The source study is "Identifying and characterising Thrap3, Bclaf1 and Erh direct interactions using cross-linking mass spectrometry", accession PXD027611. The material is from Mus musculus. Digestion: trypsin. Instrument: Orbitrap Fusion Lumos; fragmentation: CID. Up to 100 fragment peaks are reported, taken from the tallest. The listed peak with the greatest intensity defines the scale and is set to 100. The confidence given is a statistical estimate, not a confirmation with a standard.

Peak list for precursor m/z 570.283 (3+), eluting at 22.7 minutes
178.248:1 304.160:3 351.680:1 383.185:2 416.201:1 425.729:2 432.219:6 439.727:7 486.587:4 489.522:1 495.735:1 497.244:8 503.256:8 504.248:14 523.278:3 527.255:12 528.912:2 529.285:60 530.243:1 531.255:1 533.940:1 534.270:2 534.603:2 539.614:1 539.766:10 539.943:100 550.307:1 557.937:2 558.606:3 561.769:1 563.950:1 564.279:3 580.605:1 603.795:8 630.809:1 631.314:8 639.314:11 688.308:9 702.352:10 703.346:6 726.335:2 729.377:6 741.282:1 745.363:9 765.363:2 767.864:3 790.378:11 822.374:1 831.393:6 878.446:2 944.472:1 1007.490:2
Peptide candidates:
- AAHTQQQLEAQAQER (confidence 99%)
Intensity explained: 32%
Cleavages seen: 8 of 14
Protein's organism: Mus musculus
Peptide ends: one end was not made by the enzyme
Fragment matches: y2 = 304.160; y6^2 = 351.680; b7^2 = 383.185; y7^2 = 416.201; y3 = 432.219; b8^2 = 439.727; b9-NH3^2 = 495.735; y4 = 503.256; b9^2 = 504.248; b10-NH3^2 = 531.255; b10^2 = 539.766; precursor-H2O^3 = 564.279; b11^2 = 603.795; y5 = 631.314; b12^2 = 639.314; y6 = 702.352; b13^2 = 703.346; b7 = 765.363; b14^2 = 767.864; y7 = 831.393; b8 = 878.446; y8 = 944.472; b9 = 1007.490